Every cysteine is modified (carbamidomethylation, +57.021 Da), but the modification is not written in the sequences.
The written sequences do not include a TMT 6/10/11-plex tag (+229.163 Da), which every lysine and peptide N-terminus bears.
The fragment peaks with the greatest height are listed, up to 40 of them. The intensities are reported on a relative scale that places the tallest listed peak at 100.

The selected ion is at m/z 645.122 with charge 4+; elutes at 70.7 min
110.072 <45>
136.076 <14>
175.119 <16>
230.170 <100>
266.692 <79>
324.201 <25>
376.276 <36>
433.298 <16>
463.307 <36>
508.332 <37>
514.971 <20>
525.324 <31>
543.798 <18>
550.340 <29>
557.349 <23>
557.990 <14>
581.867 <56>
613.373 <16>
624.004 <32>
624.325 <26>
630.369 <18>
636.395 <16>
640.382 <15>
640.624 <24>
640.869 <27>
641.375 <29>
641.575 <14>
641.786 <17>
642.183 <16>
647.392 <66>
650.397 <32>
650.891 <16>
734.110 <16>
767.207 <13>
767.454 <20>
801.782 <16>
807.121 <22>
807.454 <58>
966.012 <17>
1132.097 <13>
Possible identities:
  GLKYELISETGGSHDKR	probable, 90%
Chemical formula: C105[13C]12H192N27[15N]3O34; Calculated mass: 2576.4531 Da; Intensity explained: 47%; Order not shown by the fragments: G1-E5, I7-E9, T10-H14
Annotation:
230.170,intact tag
266.692,y2^2
647.392,y3
581.867,b6^2
110.072,imm(H)
525.324,b5^2
640.869,precursor-NH3^4
324.201,y3^2
640.624,precursor-H2O^4
543.798,y8^2
630.369,y3-NH3
175.119,y1
801.782,b16^3
136.076,imm(Y)

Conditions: The sample was taken from Mus musculus. Conditions of this sample: material: bone marrow myeloid progenitor cells (Lineage- Sca1- Kit+); genotypes mixed: control (Elp3 floxed) and Elp3-deficient (Elp3 floxed vav-iCre), 3 each. Protease used: trypsin. Tandem mass spectra were obtained on Q Exactive.